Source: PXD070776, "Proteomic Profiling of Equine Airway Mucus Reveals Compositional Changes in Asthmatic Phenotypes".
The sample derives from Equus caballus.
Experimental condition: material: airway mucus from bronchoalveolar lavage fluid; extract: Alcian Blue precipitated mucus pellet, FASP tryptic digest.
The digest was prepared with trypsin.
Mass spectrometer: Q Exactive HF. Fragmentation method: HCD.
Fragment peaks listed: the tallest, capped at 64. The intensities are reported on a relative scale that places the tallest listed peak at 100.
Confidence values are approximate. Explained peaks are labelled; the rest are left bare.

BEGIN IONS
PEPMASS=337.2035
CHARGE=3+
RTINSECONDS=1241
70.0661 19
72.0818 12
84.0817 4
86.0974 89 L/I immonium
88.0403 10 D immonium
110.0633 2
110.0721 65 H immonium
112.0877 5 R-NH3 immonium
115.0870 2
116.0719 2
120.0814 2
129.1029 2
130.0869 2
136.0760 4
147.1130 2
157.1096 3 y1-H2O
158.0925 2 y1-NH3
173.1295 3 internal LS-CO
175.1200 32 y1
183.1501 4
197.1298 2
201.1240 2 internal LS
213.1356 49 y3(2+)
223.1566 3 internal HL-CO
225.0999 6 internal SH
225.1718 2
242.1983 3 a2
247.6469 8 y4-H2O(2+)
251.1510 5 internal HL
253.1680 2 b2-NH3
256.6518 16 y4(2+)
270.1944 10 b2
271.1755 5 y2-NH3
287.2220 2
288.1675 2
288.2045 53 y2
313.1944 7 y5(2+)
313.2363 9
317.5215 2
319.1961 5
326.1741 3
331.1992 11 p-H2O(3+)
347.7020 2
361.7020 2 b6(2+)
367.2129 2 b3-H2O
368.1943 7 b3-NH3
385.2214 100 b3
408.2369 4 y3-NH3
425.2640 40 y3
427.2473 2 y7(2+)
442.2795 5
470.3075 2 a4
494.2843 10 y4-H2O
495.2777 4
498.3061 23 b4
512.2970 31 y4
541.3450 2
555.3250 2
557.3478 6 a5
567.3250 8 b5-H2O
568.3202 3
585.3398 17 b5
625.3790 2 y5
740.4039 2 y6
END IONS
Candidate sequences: {"RLDLSHLR": "high, 99%"}
Formula: C43H76N16O12 | Theoretical neutral mass: 1008.5829 Da | Share of listed intensity explained: 86% | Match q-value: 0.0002 | From protein: Rho guanine nucleotide exchange factor 1 (ARHGEF1, A0A3Q2GZS0) | Residues: 682-689 | Measured neutral mass: 1008.589 Da